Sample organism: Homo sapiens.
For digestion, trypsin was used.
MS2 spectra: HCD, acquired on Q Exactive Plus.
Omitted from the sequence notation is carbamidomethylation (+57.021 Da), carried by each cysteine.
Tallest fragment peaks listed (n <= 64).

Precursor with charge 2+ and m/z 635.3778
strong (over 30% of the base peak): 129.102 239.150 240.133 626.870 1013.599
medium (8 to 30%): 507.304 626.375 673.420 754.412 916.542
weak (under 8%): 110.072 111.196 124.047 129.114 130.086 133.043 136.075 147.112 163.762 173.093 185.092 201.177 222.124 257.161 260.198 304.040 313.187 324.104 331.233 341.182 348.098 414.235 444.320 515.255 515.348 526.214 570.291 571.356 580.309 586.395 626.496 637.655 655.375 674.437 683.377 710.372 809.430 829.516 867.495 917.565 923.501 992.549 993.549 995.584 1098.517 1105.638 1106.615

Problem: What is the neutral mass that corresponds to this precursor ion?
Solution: 1268.741 Da, which is the difference m/z − 1.00728 multiplied by 2.

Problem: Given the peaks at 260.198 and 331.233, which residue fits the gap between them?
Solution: Peak-to-peak difference 71.035; matches alanine (A), residue mass 71.037.

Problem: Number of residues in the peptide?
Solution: Length: 13 residues.

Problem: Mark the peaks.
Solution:
  147.11 y(1) +K
  260.20 y(2) +L
  331.23 y(3) +A
  444.32 y(4) +L
  515.35 y(5) +A
  586.40 y(6) +A
  673.42 y(7) +S
  829.52 y(9) +GV
  916.54 y(10) +S
  1013.60 y(11) +P
  507.30 y(11)++
  571.36 y(12)++ +K
  257.16 b(2) +QK
  129.10 y(1)-H2O
  130.09 y(1)-NH3
  995.58 y(11)-H2O
  239.15 b(2)-H2O
  240.13 b(2)-NH3
  580.31 b(6)-NH3
  809.43 b(9)-NH3
  992.55 b(11)-H2O
  993.55 b(11)-NH3
  1105.64 b(12)-H2O
  1106.62 b(12)-NH3
  626.38 precursor-H2O++
  626.87 precursor-NH3++
  185.09 internal PS
  313.19 internal KPS
  341.18 internal PSGV

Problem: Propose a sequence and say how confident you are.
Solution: QKPSGVSAALALK
Assignment confidence: 0.99

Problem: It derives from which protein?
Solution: Ribosomal RNA-processing protein 7 homolog A (RRP7A, Q9Y3A4), residues 124 to 136.